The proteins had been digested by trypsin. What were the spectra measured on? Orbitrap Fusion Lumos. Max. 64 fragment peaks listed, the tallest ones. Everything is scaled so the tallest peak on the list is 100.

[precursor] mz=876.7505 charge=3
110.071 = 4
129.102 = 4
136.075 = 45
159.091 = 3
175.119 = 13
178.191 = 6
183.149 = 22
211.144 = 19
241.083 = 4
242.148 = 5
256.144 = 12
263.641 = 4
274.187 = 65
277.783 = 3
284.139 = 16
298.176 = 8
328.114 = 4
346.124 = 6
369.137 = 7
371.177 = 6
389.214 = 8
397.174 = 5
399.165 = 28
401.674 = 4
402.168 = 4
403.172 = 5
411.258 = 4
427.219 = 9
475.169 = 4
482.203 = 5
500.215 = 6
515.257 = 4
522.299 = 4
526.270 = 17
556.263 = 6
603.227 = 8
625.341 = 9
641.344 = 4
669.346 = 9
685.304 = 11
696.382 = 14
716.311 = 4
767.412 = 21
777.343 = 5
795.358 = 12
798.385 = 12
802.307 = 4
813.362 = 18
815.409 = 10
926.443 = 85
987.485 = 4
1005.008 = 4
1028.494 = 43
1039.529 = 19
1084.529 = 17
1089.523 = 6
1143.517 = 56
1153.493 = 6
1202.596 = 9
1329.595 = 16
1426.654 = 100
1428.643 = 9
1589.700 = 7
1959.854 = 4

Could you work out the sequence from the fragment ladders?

The precursor appears at m/z 876.7505 with charge 3+; its neutral mass is 2627.230 Da.

The y series is read from the C-terminus and starts from water plus a proton (19.018):
y1 175.119: +156.101 = R
y2 274.187: +99.068 = V
y3 389.214: +115.027 = D
y4 526.270: +137.056 = H
y5 625.341: +99.071 = V
y6 696.382: +71.041 = A
y7 767.412: +71.030 = A
y9 1028.494: +261.082 = a gap that could be C(+57.02) + T, or M(+15.99) + N
y10 1143.517: +115.023 = D
y11 1329.595: +186.078 = W
y12 1426.654: +97.059 = P
y13 1589.700: +163.046 = Y
Delta mass, final y ion to intact peptide (MH+): 1038.54 = residues not identified by this step

b-ion series, N-terminus onward, starting at 1.007 (a proton):
b2 211.144: +210.137 = a gap that could be L/I + P
b4 411.258: +200.114 = a gap that could be L/I + S, or T + V
b6 669.346: +258.088 = a gap consistent with E + E
b7 798.385: +129.039 = E
b8 926.443: +128.058 = Q
b9 1039.529: +113.086 = L/I
b10 1202.596: +163.067 = Y

These steps get as far as {210.137}{200.114}{258.088}EQLYPWD{261.082}AAVHDVR, leaving the gaps open. I and L are not distinguished.

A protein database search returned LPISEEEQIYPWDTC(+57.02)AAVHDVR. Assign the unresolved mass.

LP accounts for the 210.137 gap (calc. 210.137).
IS accounts for the 200.114 gap (calc. 200.116).
EE accounts for the 258.088 gap (calc. 258.085).
TC(+57.02) accounts for the 261.082 gap (calc. 261.078).
The whole peptide comes to 2627.233 Da, against 2627.230 measured.

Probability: 99%
Labelled peaks:
ion	m/z
y1 +R	175.12
y2 +V	274.19
y3 +D	389.21
y4 +H	526.27
y4++	263.64
y5 +V	625.34
y6 +A	696.38
y7 +A	767.41
y9 +TC(+57.02)	1028.49
y10 +D	1143.52
y11 +W	1329.60
y12 +P	1426.65
y13 +Y	1589.70
y13++	795.36
b2 +LP	211.14
b4 +IS	411.26
b6 +EE	669.35
b7 +E	798.39
b8 +Q	926.44
b9 +I	1039.53
b10 +Y	1202.60
b5-H2O	522.30
a2	183.15
int QI	242.15
int PW-CO	256.14
int PW	284.14
int PIS	298.18
int SEE-H2O	328.11
int SEE	346.12
int PWD	399.17
int PISE	427.22
int SEEE	475.17
int PWDT	500.22
int PISEE	556.26
int PISEEE	685.30
H immonium	110.07
Y immonium	136.08
W immonium	159.09